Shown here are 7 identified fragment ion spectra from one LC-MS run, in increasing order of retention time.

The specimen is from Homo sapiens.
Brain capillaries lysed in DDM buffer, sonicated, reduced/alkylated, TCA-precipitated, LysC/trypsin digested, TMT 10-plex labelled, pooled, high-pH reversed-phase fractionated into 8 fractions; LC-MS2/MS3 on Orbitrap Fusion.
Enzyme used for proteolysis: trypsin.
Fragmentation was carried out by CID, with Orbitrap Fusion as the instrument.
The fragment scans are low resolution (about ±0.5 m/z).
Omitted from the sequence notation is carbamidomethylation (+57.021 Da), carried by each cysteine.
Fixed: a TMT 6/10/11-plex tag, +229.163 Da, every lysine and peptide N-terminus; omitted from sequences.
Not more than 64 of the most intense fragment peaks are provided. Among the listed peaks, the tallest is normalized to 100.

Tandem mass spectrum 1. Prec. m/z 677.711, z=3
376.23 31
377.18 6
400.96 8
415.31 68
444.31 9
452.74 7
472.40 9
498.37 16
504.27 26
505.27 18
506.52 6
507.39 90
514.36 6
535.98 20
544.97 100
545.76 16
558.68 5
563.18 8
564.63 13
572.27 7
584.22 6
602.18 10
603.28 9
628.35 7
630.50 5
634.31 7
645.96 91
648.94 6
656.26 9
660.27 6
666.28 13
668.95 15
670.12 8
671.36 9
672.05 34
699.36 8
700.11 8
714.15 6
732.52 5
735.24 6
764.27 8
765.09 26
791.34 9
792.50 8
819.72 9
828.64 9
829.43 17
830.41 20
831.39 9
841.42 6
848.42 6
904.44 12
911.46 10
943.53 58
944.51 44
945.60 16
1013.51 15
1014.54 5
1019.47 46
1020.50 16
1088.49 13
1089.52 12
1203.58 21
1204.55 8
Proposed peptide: WSVEVIPQQTEEK
Assignment confidence: 0.95
Alternatives: none close
Monoisotopic mass: 2030.1090 Da | Organism: Homo sapiens
Explained peaks: 376.23 y_1, 505.27 y_2, 634.31 y_3, 735.24 y_4, 1088.49 y_7, 544.97 y_7 2+, 765.09 y_11 2+, 602.18 b_3, 830.41 b_5, 943.53 b_6, 472.40 b_6 2+, 648.94 b_9 2+, 699.36 b_10 2+, 828.64 b_12 2+, 584.22 b_3-H2O, 672.05 p-H2O 3+, 377.18 y_1 M+1, 831.39 b_5 M+1, 944.51 b_6 M+1

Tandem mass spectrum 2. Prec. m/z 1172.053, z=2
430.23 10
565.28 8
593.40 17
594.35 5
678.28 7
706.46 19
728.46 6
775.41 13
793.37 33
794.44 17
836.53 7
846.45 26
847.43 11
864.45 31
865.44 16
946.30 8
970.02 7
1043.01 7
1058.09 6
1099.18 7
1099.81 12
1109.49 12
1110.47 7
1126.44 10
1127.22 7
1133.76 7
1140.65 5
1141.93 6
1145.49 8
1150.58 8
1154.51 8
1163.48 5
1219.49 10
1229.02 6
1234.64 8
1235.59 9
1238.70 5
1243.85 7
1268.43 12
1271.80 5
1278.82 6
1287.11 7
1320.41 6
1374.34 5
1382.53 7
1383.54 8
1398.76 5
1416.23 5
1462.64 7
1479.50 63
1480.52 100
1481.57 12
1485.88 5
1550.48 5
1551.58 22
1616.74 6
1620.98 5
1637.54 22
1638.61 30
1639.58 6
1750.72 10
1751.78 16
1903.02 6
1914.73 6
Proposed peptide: LSYLSAPGSEYSMYSTDSR
Assignment confidence: 0.99
Alternatives: none close
Monoisotopic mass: 2342.0939 Da | Organism: Homo sapiens
Explained peaks: 728.46 y_6, 946.30 y_8, 1109.49 y_9, 1382.53 y_12, 1479.50 y_13, 1550.48 y_14, 1637.54 y_15, 1750.72 y_16, 430.23 b_2, 593.40 b_3, 706.46 b_4, 793.37 b_5, 864.45 b_6, 1234.64 b_10, 1462.64 y_13-NH3, 775.41 b_5-H2O, 846.45 b_6-H2O, 678.28 a_4, 836.53 a_6, 594.35 b_3 M+1, 794.44 b_5 M+1, 847.43 b_6-H2O M+1, 865.44 b_6 M+1, 1110.47 y_9 M+1

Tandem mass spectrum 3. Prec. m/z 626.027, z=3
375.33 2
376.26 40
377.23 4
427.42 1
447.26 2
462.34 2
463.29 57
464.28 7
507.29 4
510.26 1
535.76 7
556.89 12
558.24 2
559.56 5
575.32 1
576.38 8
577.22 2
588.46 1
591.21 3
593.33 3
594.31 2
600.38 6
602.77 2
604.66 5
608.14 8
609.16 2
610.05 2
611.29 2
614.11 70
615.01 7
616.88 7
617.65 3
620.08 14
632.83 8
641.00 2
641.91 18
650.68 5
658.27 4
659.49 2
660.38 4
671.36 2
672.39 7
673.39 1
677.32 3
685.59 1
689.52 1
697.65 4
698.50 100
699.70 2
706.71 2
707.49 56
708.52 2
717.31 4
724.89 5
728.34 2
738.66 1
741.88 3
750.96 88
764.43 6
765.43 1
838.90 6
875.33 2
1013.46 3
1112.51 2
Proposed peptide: DTLLPDEVSTLSK
Assignment confidence: 0.99
Alternatives: none close
Monoisotopic mass: 1875.0607 Da | Organism: Homo sapiens
Explained peaks: 376.26 y_1, 463.29 y_2, 576.38 y_3, 677.32 y_4, 764.43 y_5, 672.39 b_4, 1013.46 b_7, 507.29 b_7 2+, 556.89 b_8 2+, 600.38 b_9 2+, 707.49 b_11 2+, 750.96 b_12 2+, 660.38 y_4-NH3, 641.91 b_10-H2O 2+, 698.50 b_11-H2O 2+, 741.88 b_12-H2O 2+, 620.08 p-H2O 3+, 377.23 y_1 M+1, 464.28 y_2 M+1, 577.22 y_3 M+1, 673.39 b_4 M+1, 765.43 y_5 M+1

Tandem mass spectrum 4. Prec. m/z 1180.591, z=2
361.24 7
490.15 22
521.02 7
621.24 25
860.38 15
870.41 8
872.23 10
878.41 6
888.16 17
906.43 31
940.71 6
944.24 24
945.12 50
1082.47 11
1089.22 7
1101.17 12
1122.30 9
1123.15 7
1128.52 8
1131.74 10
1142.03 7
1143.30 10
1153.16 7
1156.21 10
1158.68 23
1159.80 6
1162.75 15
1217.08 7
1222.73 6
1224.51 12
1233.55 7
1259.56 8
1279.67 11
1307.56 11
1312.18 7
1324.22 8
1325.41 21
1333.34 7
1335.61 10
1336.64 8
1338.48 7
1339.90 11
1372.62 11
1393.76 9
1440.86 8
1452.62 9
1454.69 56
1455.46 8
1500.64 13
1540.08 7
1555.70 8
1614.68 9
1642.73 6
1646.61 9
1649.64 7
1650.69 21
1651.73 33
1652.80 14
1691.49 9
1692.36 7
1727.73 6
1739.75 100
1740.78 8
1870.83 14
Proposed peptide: MEMPSTPQQLQNLTEDIR
Assignment confidence: 0.99
Alternatives: none close
Monoisotopic mass: 2359.1715 Da | Organism: Homo sapiens
Explained peaks: 860.38 y_7, 1454.69 y_12, 1555.70 y_13, 1642.73 y_14, 1739.75 y_15, 870.41 y_15 2+, 1870.83 y_16, 361.24 b_1, 490.15 b_2, 621.24 b_3, 906.43 b_6, 1259.56 b_9, 1372.62 b_10, 1500.64 b_11, 1614.68 b_12, 1727.73 b_13, 878.41 a_6, 1740.78 y_15 M+1

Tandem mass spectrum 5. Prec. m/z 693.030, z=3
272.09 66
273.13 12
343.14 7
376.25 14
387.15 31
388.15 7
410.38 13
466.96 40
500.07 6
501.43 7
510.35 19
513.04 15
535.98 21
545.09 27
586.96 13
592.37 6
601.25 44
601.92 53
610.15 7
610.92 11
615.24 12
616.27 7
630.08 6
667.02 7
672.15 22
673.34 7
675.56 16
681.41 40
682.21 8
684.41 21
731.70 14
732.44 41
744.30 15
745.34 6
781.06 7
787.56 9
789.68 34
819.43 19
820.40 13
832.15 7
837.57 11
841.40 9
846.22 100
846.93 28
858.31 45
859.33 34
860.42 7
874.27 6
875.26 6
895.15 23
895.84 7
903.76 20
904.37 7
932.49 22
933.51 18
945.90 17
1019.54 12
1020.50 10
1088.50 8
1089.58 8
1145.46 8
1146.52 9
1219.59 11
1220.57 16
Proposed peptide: ISQNFLSSINEDIDPR
Assignment confidence: 0.99
Alternatives: none close
Monoisotopic mass: 2076.0690 Da | Organism: Homo sapiens
Explained peaks: 272.09 y_2, 387.15 y_3, 615.24 y_5, 744.30 y_6, 858.31 y_7, 1145.46 y_10, 630.08 y_11 2+, 343.14 b_1, 819.43 b_5, 932.49 b_6, 466.96 b_6 2+, 1019.54 b_7, 510.35 b_7 2+, 1219.59 b_9, 610.15 b_9 2+, 731.70 b_11 2+, 789.68 b_12 2+, 846.22 b_13 2+, 903.76 b_14 2+, 841.40 y_7-NH3, 1088.50 b_8-H2O, 601.25 b_9-H2O 2+, 388.15 y_3 M+1, 616.27 y_5 M+1, 745.34 y_6 M+1, 820.40 b_5 M+1

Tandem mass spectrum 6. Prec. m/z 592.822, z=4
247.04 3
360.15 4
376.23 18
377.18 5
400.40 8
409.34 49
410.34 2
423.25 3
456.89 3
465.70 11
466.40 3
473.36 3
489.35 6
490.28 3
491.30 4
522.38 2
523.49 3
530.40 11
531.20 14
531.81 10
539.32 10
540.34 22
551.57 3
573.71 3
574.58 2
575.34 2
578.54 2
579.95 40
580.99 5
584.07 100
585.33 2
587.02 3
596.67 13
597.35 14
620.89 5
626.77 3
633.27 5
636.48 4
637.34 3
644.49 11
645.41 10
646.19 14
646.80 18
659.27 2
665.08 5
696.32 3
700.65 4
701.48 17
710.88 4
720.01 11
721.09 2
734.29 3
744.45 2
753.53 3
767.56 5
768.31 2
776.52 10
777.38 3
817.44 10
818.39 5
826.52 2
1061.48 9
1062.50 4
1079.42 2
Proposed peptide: AQGFTEDTIVFLPQTDK
Assignment confidence: 0.90
Alternatives: none close
Monoisotopic mass: 2367.2728 Da | Organism: Homo sapiens
Explained peaks: 376.23 y_1, 491.30 y_2, 817.44 y_5, 409.34 y_5 2+, 465.70 y_6 2+, 539.32 y_7 2+, 753.53 y_11 2+, 633.27 b_4, 734.29 b_5, 1079.42 b_8, 540.34 b_8 2+, 596.67 b_9 2+, 646.80 b_10 2+, 720.01 b_11 2+, 776.52 b_12 2+, 579.95 y_8-H2O 2+, 1061.48 b_8-H2O, 531.20 b_8-H2O 2+, 377.18 y_1 M+1, 818.39 y_5 M+1

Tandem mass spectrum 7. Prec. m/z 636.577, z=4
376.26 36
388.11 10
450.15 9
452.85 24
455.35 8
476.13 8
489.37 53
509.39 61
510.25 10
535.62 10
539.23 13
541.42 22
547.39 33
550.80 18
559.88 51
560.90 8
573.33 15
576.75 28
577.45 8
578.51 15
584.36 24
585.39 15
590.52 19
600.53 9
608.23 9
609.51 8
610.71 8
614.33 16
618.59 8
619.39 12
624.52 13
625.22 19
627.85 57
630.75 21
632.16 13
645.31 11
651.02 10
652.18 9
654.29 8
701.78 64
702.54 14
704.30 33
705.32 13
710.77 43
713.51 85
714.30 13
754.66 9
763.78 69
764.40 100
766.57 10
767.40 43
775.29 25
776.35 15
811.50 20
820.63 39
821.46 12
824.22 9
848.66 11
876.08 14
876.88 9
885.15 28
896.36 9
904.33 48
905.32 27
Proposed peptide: VEDMAELTCLNEASVLHNLR
Assignment confidence: 0.99
Alternatives: none close
Monoisotopic mass: 2542.2722 Da | Organism: Homo sapiens
Explained peaks: 539.23 y_4, 376.26 y_6 2+, 576.75 y_10 2+, 713.51 y_12 2+, 763.78 y_13 2+, 820.63 y_14 2+, 547.39 y_14 3+, 885.15 y_15 2+, 573.33 b_3, 704.30 b_4, 775.29 b_5, 904.33 b_6, 632.16 p-H2O 4+, 705.32 b_4 M+1, 776.35 b_5 M+1, 905.32 b_6 M+1